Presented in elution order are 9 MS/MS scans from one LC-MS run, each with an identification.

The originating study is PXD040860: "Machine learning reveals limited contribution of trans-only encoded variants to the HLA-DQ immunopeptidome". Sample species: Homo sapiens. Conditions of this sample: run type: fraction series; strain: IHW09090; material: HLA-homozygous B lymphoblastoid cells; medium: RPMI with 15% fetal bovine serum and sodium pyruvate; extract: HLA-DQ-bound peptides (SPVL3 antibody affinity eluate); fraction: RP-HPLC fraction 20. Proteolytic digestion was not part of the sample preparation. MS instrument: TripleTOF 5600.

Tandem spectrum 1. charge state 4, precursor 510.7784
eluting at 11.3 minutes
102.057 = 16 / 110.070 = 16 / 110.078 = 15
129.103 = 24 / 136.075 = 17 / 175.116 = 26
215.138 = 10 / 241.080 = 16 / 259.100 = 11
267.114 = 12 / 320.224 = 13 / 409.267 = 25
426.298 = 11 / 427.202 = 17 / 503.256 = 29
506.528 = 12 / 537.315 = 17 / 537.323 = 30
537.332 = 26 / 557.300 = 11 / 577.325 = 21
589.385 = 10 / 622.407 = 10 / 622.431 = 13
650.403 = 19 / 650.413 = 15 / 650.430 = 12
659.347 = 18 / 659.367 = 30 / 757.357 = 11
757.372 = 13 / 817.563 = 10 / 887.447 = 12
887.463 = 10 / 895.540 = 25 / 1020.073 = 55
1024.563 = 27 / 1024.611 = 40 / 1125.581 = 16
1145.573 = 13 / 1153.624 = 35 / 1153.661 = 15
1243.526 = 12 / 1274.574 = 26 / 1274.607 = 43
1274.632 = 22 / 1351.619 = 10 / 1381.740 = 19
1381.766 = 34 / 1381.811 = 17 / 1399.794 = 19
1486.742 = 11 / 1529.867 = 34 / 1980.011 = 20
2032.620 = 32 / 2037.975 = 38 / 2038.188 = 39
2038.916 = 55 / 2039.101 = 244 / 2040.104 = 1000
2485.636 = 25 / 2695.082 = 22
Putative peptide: RRIQLVEEELDRAQER (high)
Theoretical neutral mass: 2039.0872 Da; Matched intensity: 15%; Order not fixed by the main ion series: R1-I3, L5-V6, L10-D11, A13-E15
What each peak is: 175.116 (y1); 409.267 (b3-NH3); 426.298 (b3); 503.256 (y4); 506.528 (parent-NH3++++); 537.323 (b4-NH3); 577.325 (b9++); 650.413 (b5-NH3); 659.367 (y5); 757.357 (y6-NH3); 887.463 (y7); 895.540 (b7); 1145.573 (y9); 1153.624 (b9); 1274.607 (y10); 1381.740 (b11); 1486.742 (y12)

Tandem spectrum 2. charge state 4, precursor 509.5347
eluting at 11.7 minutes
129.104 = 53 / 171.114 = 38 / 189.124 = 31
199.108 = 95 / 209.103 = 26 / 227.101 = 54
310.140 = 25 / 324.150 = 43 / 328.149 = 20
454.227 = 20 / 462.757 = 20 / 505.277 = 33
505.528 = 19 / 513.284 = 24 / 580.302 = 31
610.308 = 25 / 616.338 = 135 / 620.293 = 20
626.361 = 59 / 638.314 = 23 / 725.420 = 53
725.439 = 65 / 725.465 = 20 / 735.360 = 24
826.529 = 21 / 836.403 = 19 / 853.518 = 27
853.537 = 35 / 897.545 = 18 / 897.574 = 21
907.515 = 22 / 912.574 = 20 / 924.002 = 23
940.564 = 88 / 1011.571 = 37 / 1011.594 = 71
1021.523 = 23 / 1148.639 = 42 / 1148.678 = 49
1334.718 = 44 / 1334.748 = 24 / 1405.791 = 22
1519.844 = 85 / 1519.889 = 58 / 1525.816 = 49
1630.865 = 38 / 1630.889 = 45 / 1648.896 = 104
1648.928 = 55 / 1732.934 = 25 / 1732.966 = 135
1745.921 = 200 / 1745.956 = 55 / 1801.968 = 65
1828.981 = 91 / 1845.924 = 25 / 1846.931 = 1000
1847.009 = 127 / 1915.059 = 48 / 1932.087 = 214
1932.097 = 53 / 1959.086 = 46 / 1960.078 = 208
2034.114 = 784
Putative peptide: TPEGKWHASKVLRIENIG (high)
Theoretical neutral mass: 2034.1011 Da; Matched intensity: 23%; Species: Homo sapiens; Order not fixed by the main ion series: T1-P2, G4-H7, S9-L12, R13-E15
What each peak is: 171.114 (a2); 189.124 (y2); 199.108 (b2); 310.140 (b3-H2O); 328.149 (b3); 454.227 (b8++); 505.277 (parent-NH3++++); 505.528 (parent-NH3++++ isotope); 616.338 (b16+++); 836.403 (b7); 924.002 (b16++); 1334.718 (b12); 1732.934 (b15); 1828.981 (b16-H2O); 1847.009 (b16); 1932.087 (a17); 1960.078 (b17)

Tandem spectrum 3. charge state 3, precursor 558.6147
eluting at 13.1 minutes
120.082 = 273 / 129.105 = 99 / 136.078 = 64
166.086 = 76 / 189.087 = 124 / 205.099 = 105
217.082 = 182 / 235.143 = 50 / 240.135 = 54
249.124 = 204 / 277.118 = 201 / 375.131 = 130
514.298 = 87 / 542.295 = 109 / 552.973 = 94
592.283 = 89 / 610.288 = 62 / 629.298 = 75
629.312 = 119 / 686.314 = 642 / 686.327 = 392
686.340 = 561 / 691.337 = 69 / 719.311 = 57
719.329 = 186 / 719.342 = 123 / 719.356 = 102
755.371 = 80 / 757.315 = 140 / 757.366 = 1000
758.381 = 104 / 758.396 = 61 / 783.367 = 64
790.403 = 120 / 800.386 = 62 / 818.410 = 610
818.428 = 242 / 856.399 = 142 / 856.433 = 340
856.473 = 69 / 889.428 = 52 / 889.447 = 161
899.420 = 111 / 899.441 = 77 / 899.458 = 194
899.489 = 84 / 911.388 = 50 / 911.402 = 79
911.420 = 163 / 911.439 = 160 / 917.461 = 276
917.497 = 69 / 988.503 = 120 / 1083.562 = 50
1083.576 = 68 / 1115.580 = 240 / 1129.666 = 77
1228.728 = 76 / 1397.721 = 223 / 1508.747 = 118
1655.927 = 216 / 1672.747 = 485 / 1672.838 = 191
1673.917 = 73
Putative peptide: FEGEKGAVVAGSRGYF (very high)
Theoretical neutral mass: 1672.8209 Da; Matched intensity: 42%; Species: Homo sapiens; Order not fixed by the main ion series: F1-E2, G3-K5, G6-A7, S12-Y15
What each peak is: 120.082 (Imm-F); 136.078 (Imm-Y); 166.086 (y1); 249.124 (a2); 277.118 (b2); 629.298 (y5); 686.327 (y6); 719.342 (b7); 755.371 (y15-NH3++); 757.366 (y7); 800.386 (b8-H2O); 818.410 (b8); 856.433 (y8); 899.458 (b9-H2O); 917.461 (b9); 988.503 (b10); 1083.562 (y11); 1397.721 (y14); 1508.747 (b15)

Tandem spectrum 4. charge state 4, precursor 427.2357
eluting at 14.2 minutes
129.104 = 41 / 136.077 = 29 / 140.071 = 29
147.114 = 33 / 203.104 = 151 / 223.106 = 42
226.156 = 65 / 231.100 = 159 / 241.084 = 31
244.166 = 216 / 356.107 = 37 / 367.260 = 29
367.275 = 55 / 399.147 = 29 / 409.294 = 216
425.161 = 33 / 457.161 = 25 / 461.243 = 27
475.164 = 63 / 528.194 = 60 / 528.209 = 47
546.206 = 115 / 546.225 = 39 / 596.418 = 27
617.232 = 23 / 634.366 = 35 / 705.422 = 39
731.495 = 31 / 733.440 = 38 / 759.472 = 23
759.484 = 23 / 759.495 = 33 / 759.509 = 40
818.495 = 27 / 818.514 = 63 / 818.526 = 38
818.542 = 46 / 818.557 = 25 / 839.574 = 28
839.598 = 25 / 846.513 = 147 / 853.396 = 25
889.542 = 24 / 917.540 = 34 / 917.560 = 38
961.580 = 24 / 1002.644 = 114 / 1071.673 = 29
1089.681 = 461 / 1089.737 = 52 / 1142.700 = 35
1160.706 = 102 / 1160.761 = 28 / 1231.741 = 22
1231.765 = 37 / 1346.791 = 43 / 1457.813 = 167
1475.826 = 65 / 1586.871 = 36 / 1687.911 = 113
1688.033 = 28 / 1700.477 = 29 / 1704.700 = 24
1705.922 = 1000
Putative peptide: TEEDAASYVRKVIPK (very high)
Theoretical neutral mass: 1704.9046 Da; Matched intensity: 64%; Species: Homo sapiens; Order not fixed by the main ion series: T1-E2, V9-I13
What each peak is: 129.104 (y1-H2O); 136.077 (Imm-Y); 147.114 (y1); 203.104 (a2); 226.156 (y2-H2O); 231.100 (b2); 244.166 (y2); 457.161 (b4-H2O); 475.164 (b4); 528.194 (b5-H2O); 546.206 (b5); 617.232 (b6); 839.574 (y7); 1002.644 (y8); 1071.673 (y9-H2O); 1089.681 (y9); 1142.700 (y10-H2O); 1160.706 (y10); 1231.741 (y11); 1346.791 (y12); 1457.813 (y13-H2O); 1475.826 (y13); 1586.871 (y14-H2O); 1705.922 (parent)

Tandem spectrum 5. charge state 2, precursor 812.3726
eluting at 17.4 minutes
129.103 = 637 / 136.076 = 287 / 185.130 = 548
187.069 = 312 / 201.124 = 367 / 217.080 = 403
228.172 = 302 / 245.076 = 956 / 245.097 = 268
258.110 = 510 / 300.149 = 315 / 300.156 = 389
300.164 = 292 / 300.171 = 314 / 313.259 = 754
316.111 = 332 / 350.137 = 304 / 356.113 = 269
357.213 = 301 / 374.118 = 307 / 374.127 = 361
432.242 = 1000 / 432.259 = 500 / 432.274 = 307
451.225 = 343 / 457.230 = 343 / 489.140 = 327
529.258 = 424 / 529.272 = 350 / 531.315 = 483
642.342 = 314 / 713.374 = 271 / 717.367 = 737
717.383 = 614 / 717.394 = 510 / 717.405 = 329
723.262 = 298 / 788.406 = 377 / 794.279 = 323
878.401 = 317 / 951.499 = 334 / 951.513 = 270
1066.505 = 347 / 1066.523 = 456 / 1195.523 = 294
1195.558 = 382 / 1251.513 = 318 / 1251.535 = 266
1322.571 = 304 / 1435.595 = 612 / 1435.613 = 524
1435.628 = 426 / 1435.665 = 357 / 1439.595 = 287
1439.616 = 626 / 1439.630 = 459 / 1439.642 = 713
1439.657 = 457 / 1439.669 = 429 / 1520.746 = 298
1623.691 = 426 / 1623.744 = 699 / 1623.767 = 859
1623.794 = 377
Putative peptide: IADEEDYAGEVKDLG (very high)
Theoretical neutral mass: 1622.7312 Da; Matched intensity: 29%; Species: Homo sapiens; Order not fixed by the main ion series: I1-A2, D6-Y7, G9-E10, K12-D13, L14-G15
What each peak is: 136.076 (Imm-Y); 185.130 (b2); 258.110 (internal AGE); 300.156 (b3); 350.137 (internal DYA); 357.213 (internal EVK); 374.118 (internal DEE); 432.242 (y4); 531.315 (y5); 642.342 (y6-H2O); 717.383 (y7); 788.406 (y8); 1066.505 (y10); 1195.558 (y11); 1435.628 (b13); 1439.616 (y13); 1623.744 (parent)

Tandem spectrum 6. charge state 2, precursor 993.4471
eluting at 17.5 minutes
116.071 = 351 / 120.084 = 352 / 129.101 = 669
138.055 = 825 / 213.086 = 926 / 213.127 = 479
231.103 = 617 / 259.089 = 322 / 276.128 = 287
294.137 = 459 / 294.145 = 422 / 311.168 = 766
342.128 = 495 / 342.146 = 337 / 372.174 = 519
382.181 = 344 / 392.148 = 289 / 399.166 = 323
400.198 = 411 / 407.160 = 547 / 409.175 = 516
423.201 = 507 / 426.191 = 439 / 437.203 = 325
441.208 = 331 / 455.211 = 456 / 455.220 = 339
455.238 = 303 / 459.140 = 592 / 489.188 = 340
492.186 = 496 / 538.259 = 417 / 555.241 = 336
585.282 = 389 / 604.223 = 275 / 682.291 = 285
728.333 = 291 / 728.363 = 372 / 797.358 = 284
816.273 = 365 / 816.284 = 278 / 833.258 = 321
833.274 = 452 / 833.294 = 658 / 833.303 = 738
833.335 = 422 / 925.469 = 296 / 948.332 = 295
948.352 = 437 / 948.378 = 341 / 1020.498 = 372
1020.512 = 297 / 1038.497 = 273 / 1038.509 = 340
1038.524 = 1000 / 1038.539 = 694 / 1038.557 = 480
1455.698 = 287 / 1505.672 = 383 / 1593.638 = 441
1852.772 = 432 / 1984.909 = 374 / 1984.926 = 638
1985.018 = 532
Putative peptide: NPVDENGAKIPDEFDNDP (high)
Theoretical neutral mass: 1984.8650 Da; Matched intensity: 30%; Species: Homo sapiens; Order not fixed by the main ion series: N1-V3, N6-A8, K9-I10, P11-D17
What each peak is: 116.071 (y1); 213.086 (y2-H2O); 294.145 (b3-NH3); 311.168 (b3); 342.128 (internal PDE); 392.148 (internal DEF); 409.175 (b4-NH3); 426.191 (b4); 455.211 (internal IPDE); 555.241 (b5); 604.223 (internal PDEFD); 797.358 (b8); 833.294 (y7-H2O); 948.352 (y8); 1020.512 (b10-H2O); 1038.524 (b10); 1852.772 (b17-H2O)

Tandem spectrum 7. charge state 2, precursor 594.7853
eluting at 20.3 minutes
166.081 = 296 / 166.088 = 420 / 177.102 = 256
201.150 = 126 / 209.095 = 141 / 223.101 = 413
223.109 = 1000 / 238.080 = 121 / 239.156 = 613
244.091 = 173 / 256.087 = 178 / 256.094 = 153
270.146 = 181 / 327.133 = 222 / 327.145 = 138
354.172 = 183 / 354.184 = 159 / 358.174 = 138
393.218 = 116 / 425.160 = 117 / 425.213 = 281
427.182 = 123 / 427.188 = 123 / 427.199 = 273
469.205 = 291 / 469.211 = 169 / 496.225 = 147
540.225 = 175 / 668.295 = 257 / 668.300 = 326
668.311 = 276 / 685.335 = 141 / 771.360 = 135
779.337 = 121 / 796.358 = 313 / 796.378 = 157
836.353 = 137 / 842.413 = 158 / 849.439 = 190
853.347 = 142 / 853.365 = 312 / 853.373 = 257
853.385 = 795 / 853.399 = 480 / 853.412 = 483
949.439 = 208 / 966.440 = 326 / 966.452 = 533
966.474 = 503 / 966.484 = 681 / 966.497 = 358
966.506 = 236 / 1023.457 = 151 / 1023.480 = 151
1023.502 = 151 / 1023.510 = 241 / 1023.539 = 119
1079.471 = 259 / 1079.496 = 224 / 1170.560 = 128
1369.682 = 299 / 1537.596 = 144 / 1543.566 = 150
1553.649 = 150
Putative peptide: DPGAQAQQGLGF (very high)
Theoretical neutral mass: 1187.5571 Da; Matched intensity: 27%; Species: Homo sapiens; Order not fixed by the main ion series: D1-Q5, A6-Q7
What each peak is: 166.088 (y1); 223.109 (y2); 393.218 (y4); 469.205 (b5); 668.300 (b7); 779.337 (b8-NH3); 796.358 (b8); 836.353 (b9-NH3); 853.385 (b9); 949.439 (b10-NH3); 966.474 (b10); 1023.480 (b11)

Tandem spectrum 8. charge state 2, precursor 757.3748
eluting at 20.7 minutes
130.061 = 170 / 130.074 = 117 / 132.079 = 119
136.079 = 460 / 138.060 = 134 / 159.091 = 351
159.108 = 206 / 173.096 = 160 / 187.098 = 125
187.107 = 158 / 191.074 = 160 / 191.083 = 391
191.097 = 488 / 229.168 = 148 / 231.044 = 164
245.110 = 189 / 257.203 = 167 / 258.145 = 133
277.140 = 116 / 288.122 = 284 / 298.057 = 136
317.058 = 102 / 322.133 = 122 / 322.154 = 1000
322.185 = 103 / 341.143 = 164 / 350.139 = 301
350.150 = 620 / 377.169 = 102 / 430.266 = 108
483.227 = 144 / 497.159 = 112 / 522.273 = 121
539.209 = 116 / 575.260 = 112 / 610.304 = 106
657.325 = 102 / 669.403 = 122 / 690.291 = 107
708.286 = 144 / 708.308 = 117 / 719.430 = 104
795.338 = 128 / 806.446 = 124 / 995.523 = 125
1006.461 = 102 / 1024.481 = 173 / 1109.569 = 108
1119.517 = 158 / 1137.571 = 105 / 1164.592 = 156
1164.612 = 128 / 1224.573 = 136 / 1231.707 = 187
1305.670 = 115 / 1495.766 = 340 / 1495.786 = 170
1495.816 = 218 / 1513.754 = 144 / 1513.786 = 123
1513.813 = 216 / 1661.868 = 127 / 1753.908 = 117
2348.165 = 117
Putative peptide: YWTDAASKTISVAT (high)
Theoretical neutral mass: 1512.7460 Da; Matched intensity: 35%; Species: Homo sapiens; Order not fixed by the main ion series: Y1-W2, T3-A6, K8-T9, V12-T14
What each peak is: 159.091 (Imm-W); 258.145 (internal SVA); 288.122 (internal TDA); 322.154 (a2); 350.150 (b2); 430.266 (internal SKTI); 690.291 (b6-H2O); 708.308 (b6); 719.430 (y7); 795.338 (b7); 806.446 (y8); 1006.461 (b9-H2O); 1024.481 (b9); 1109.569 (a10); 1137.571 (b10); 1164.612 (y12); 1224.573 (b11); 1305.670 (b12-H2O); 1513.754 (parent)

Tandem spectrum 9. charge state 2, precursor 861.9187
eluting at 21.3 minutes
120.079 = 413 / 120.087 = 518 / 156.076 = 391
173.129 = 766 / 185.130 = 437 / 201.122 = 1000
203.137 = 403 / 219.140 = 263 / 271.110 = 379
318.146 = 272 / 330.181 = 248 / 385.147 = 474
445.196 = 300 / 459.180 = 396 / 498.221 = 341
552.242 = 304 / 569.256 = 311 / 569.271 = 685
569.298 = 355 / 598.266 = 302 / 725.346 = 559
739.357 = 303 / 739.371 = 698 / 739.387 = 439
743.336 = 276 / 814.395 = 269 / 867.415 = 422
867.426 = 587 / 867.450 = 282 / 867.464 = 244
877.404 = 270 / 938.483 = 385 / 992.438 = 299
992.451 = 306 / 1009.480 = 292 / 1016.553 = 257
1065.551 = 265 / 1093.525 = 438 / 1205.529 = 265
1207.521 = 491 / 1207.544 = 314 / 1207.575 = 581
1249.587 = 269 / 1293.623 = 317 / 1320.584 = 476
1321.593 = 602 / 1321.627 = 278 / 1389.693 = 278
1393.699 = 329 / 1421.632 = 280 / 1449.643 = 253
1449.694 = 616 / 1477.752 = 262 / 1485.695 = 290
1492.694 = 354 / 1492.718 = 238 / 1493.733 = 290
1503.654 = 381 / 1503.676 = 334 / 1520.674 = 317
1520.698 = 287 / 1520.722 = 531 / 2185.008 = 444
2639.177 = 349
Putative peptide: SLEDYVRETNNQALA (very high)
Theoretical neutral mass: 1721.8220 Da; Matched intensity: 26%; Species: Homo sapiens; Order not fixed by the main ion series: S1-L2, E3-D4, Y5-E8, L14-A15
What each peak is: 173.129 (a2); 201.122 (b2); 203.137 (y2); 445.196 (b4); 459.180 (internal ETNN); 725.346 (b12++); 992.451 (b8); 1093.525 (b9); 1207.544 (b10); 1321.593 (b11); 1449.643 (b12); 1492.694 (a13); 1503.676 (b13-NH3); 1520.698 (b13)